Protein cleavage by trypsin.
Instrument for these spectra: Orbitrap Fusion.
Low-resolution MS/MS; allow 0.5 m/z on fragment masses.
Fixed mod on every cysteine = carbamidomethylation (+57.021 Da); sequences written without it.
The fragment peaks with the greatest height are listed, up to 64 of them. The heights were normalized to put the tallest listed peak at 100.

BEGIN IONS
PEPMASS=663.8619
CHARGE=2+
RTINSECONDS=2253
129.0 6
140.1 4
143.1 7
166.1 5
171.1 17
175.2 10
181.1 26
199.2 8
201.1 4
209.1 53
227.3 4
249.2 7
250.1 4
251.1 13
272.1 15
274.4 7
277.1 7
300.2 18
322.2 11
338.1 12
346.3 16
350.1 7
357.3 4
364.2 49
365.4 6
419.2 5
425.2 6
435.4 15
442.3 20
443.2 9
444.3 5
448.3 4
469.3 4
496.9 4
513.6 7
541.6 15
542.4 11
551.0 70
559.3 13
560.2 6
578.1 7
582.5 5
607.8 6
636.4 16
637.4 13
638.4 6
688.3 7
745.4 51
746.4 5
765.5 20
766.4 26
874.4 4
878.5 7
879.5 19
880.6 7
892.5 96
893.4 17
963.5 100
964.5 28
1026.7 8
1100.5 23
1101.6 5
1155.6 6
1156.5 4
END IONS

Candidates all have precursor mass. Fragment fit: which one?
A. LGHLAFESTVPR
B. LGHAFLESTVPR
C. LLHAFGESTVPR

C. How many b and y ions match? 7 for A, 7 for B and 14 for C.

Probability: 99%
Matched peaks: 175.2: y1 +R; 272.1: y2 +P; 559.3: y5 +STV; 688.3: y6 +E; 745.4: y7 +G; 892.5: y8 +F; 963.5: y9 +A; 1100.5: y10 +H; 551.0: y10^2; 227.3: b2 +LL; 364.2: b3 +H; 435.4: b4 +A; 582.5: b5 +F; 874.4: y8-H2O; 209.1: b2-H2O; 346.3: b3-H2O; 199.2: a2; 365.4: b3 M+1; 560.2: y5 M+1; 746.4: y7 M+1; 893.4: y8 M+1; 964.5: y9 M+1; 1101.6: y10 M+1